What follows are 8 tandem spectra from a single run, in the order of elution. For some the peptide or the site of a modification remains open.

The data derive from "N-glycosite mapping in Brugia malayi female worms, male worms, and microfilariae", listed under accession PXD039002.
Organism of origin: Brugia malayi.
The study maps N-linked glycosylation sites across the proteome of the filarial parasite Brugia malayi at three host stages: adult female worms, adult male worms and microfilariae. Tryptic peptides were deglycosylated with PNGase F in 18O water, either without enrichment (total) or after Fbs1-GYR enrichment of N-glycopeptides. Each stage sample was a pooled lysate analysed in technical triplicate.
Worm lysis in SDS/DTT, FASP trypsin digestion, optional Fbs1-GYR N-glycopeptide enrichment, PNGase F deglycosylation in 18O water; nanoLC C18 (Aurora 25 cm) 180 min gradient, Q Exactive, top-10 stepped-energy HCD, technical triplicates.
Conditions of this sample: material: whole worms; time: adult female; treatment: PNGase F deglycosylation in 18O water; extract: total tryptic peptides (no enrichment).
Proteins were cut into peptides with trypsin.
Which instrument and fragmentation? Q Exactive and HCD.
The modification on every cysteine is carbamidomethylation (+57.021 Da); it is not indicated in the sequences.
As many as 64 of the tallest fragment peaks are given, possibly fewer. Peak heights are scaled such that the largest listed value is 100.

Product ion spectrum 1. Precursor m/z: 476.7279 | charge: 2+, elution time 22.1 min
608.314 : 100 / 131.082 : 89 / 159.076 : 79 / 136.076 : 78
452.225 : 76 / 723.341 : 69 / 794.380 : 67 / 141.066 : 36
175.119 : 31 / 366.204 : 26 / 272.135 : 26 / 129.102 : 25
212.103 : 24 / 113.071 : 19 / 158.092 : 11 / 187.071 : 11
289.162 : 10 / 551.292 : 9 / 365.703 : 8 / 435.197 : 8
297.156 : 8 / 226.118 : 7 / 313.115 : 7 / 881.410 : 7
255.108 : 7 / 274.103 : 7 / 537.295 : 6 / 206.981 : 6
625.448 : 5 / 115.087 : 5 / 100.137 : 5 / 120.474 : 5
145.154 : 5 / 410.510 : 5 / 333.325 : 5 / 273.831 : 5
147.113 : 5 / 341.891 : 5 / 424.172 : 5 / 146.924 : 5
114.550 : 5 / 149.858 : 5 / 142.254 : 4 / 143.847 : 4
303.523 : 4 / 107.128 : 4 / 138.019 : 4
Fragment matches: 175.119 = y1, 289.162 = y2, 452.225 = y3, 551.292 = y4, 608.314 = y5, 723.341 = y6, 794.380 = y7, 881.410 = y8, 159.076 = b2, 158.092 = y1-NH3, 272.135 = y2-NH3, 435.197 = y3-NH3, 141.066 = b2-H2O, 212.103 = b3-H2O, 131.082 = a2, 187.071 = internal AD, 274.103 = internal SAD, 136.076 = imm Y
Shortlist:
1. ASADGVYNR (confidence 99%)

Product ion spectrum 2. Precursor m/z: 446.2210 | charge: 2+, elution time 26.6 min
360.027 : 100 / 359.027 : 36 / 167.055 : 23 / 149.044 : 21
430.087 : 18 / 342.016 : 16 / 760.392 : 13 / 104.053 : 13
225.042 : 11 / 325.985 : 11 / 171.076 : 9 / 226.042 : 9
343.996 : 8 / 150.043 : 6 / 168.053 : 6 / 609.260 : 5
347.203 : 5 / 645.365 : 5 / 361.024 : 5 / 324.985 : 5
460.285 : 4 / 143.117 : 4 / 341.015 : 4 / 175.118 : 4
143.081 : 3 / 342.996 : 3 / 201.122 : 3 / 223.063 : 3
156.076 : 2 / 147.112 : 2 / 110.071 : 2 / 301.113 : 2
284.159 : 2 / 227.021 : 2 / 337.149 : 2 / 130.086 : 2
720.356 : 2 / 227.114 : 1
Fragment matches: 175.118 = y1, 347.203 = y3, 460.285 = y4, 645.365 = y6, 760.392 = y7, 104.053 = imm M
Shortlist:
1. MDGQLATR (confidence 90%)

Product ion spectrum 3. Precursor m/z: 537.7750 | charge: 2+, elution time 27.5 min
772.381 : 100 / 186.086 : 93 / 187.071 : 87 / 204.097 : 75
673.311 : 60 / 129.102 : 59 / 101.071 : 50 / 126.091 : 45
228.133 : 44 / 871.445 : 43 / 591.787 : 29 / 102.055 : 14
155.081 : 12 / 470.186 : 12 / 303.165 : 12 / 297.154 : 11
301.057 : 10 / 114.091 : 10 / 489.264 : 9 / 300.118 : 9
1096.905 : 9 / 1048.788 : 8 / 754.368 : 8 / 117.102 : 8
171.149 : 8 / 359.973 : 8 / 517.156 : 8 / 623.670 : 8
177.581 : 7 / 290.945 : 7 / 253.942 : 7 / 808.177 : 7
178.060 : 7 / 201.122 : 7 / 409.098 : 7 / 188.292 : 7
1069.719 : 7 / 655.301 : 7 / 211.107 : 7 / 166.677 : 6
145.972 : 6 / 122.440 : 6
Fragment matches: 204.097 = y2, 303.165 = y3, 673.311 = b7, 772.381 = b8, 871.445 = b9, 186.086 = y2-H2O, 187.071 = y2-NH3, 297.154 = b3-H2O, 655.301 = b7-H2O, 754.368 = b8-H2O, 228.133 = internal VQ, 101.071 = imm Q, 102.055 = imm E
Shortlist:
1. GKEDSGVVVQG (confidence 90%)

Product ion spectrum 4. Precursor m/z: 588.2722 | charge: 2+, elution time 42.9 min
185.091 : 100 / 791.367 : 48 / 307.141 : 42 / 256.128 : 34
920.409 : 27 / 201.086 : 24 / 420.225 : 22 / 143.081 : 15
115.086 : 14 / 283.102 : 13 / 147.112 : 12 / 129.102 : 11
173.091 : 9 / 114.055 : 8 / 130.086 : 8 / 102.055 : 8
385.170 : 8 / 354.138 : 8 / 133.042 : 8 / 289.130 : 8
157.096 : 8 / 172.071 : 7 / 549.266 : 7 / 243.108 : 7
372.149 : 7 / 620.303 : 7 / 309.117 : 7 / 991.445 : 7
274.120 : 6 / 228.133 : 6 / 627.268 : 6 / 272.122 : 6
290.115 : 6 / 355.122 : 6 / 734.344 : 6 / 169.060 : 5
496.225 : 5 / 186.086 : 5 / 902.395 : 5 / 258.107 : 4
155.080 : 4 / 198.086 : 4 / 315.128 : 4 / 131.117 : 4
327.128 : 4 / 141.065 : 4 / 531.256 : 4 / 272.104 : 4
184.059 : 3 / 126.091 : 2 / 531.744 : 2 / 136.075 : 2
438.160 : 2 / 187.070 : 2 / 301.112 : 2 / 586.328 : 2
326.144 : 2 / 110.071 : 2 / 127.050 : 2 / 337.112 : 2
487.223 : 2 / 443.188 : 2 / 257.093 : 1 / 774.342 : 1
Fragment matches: 147.112 = y1, 307.141 = y2, 420.225 = y3, 549.266 = y4, 620.303 = y5, 734.344 = y6, 791.367 = y7, 920.409 = y8, 991.445 = y9, 496.225 = y9++, 531.744 = y10++, 114.055 = b1, 185.091 = b2, 256.128 = b3, 385.170 = b4, 627.268 = b7, 129.102 = y1-H2O, 130.086 = y1-NH3, 289.130 = y2-H2O, 290.115 = y2-NH3, 531.256 = y4-H2O, 774.342 = y7-NH3, 902.395 = y8-H2O, 487.223 = y9-H2O++, 157.096 = a2, 228.133 = a3, 115.086 = internal AA-CO, 143.081 = internal AA, 169.060 = internal EG-H2O, 172.071 = internal GN, 173.091 = internal AE-CO, 186.086 = internal NA, 187.070 = internal EG, 201.086 = internal AE, 243.108 = internal GNA, 258.107 = internal AEG, 272.122 = internal AAE, 274.120 = internal LC, 283.102 = internal EGN-H2O, 301.112 = internal EGN, 315.128 = internal NAE, 372.149 = internal AEGN, 102.055 = imm E, 133.042 = imm C(cam)
Shortlist:
1. [Acetyl]-AAAEGNAELCK (confidence 99%)

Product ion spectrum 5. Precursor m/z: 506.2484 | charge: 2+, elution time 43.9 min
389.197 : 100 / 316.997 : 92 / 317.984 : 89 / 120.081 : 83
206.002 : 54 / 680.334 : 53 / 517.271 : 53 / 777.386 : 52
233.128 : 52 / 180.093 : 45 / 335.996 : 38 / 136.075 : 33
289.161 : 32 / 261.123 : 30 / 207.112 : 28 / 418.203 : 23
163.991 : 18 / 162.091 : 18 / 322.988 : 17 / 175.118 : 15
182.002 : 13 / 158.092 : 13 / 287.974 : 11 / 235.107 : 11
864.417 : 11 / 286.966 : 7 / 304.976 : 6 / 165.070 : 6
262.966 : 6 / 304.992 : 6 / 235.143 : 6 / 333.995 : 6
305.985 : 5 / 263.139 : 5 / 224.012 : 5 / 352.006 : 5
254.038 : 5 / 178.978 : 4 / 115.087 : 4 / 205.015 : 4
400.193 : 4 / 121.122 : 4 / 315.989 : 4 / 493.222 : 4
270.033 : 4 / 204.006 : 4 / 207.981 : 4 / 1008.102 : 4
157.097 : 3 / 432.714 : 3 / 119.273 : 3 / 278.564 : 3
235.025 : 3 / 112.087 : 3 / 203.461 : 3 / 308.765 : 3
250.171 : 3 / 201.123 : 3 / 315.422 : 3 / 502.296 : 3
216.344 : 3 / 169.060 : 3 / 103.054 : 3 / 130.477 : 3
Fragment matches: 175.118 = y1, 289.161 = y3, 418.203 = y4, 517.271 = y5, 680.334 = y6, 777.386 = y7, 389.197 = y7++, 864.417 = y8, 432.714 = y8++, 235.107 = b2, 158.092 = y1-NH3, 400.193 = y4-H2O, 207.112 = a2, 233.128 = internal PY-CO, 235.143 = internal YV-CO, 261.123 = internal PY, 263.139 = internal YV, 112.087 = imm R-NH3, 120.081 = imm F, 136.075 = imm Y
Shortlist:
1. FSPYVEGGR (confidence 99%)

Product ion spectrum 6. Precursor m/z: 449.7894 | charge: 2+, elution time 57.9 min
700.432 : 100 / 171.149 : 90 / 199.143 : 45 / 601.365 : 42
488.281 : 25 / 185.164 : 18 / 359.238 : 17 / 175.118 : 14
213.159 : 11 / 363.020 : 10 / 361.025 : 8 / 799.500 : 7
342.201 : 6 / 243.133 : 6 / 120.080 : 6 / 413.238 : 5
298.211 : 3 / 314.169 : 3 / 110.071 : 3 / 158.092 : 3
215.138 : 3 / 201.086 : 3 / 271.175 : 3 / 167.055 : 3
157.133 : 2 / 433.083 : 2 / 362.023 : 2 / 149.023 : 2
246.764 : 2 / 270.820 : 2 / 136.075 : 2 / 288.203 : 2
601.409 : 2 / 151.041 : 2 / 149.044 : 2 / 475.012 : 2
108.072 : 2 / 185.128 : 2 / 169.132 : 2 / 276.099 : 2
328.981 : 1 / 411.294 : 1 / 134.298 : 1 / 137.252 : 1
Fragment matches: 175.118 = y1, 288.203 = y2, 359.238 = y3, 488.281 = y4, 601.365 = y5, 700.432 = y6, 799.500 = y7, 199.143 = b2, 298.211 = b3, 411.294 = b4, 158.092 = y1-NH3, 271.175 = y2-NH3, 171.149 = a2, 157.133 = internal AI-CO, 185.128 = internal AI, 185.164 = internal VI-CO, 201.086 = internal EA, 213.159 = internal VI, 215.138 = internal IE-CO, 243.133 = internal IE, 314.169 = internal IEA, 342.201 = internal VIE, 413.238 = internal VIEA
Shortlist:
1. VVVIEAIR (confidence 99%)

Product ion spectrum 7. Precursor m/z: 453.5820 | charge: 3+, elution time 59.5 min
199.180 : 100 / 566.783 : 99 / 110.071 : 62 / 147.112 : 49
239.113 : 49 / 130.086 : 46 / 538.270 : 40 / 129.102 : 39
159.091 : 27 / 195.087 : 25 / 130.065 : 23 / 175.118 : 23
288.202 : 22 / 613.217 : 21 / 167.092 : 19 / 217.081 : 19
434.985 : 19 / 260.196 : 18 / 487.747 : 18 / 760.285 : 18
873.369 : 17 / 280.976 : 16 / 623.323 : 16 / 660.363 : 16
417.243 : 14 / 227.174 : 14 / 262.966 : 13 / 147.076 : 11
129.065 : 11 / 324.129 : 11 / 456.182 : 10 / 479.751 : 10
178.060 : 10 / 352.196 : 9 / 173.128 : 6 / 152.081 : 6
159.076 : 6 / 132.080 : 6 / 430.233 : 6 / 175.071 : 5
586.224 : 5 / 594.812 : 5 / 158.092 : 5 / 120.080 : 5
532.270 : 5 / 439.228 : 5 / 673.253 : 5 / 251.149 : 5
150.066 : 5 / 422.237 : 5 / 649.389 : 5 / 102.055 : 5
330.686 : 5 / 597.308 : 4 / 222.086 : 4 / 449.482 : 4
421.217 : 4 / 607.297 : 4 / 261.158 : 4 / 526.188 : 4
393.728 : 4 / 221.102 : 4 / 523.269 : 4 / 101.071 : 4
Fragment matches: 147.112 = y1, 260.196 = y2, 649.389 = y5, 393.728 = y6++, 422.237 = y7++, 479.751 = y8++, 523.269 = y9++, 566.783 = y10++, 623.323 = y11++, 227.174 = b2, 129.102 = y1-H2O, 130.086 = y1-NH3, 199.180 = a2, 147.076 = internal SS-CO, 167.092 = internal GH-CO, 175.071 = internal SS, 195.087 = internal GH, 261.158 = internal FI, 324.129 = internal GHE, 102.055 = imm E, 110.071 = imm H, 120.080 = imm F
Shortlist:
1. LISSDGHEFIIK (confidence 99%)
Likely interfering peptide: THLSWLTDAQKDEIR [z=4] - 175.118 = y1, 239.113 = b2, 288.202 = y2, 352.196 = b3, 417.243 = y3, 439.228 = b4, 532.270 = y4, 660.363 = y5

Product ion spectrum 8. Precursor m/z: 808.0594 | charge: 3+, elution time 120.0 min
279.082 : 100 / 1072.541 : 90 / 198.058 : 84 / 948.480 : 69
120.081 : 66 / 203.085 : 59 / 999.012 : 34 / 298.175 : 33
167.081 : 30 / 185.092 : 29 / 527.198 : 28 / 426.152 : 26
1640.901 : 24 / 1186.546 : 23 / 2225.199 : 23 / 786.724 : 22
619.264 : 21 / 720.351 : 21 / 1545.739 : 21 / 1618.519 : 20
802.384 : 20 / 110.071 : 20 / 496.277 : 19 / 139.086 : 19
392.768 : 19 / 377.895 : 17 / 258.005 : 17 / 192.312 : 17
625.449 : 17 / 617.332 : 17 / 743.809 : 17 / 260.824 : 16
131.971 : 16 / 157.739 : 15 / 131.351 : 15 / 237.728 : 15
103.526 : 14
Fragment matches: 720.351 = y6, 1186.546 = y10, 948.480 = y17++, 999.012 = y18++, 1072.541 = y19++, 279.082 = b2, 426.152 = b3, 527.198 = b4, 786.724 = precursor-CH4SO+++, 802.384 = precursor-NH3+++, 167.081 = internal PS-H2O, 185.092 = internal PS, 298.175 = internal PSL, 110.071 = imm H, 120.081 = imm F
Shortlist:
1. MM[Oxidation]FTPSLLEAVLDTHSDETIR (confidence 50%)
2. M[Oxidation]MFTPSLLEAVLDTHSDETIR (confidence 40%)